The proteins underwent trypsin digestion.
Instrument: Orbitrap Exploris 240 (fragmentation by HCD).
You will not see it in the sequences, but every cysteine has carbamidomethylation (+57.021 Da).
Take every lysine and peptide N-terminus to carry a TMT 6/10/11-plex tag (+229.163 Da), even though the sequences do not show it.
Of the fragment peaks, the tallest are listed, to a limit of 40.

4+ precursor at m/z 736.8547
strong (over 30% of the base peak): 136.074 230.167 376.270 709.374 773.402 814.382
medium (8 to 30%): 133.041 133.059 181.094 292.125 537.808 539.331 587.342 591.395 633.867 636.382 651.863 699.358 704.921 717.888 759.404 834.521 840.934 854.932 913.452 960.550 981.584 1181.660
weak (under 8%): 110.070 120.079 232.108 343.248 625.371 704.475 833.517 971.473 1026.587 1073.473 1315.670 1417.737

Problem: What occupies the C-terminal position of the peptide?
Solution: It is lysine (K).

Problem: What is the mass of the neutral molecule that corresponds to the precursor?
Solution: Neutral mass: 2943.390 Da; formula: (m/z − 1.00728) × 4.

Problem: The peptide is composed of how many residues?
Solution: 20 residues long.

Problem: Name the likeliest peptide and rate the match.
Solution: LAGQRFTAVEDQYYCVDCYK [0.99]

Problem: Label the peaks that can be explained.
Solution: 136.074 imm(Y) | 709.374 b11^2 | 773.402 b12^2 | 230.167 intact tag | 376.270 y1 | 814.382 y4 | 539.331 y2 | 699.358 y3 | 651.863 b10^2 | 587.342 b9^2 | 133.041 imm(C(cam)) | 854.932 b13^2 | 537.808 b8^2 | 913.452 y5 | 292.125 int(QY) | 343.248 b1 | 120.079 imm(F) | 1417.737 b11 | 1073.473 y6

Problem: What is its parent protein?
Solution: Four and a half LIM domains protein 1 (Fhl1, P97447), residues 195 to 214.

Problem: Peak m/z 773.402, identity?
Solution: m/z 773.402 represents b12^2, namely the first 12 residues (LAGQRFTAVEDQ), charge 2+.

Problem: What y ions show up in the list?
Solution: y1, y2, y3, y4, y5 and y6.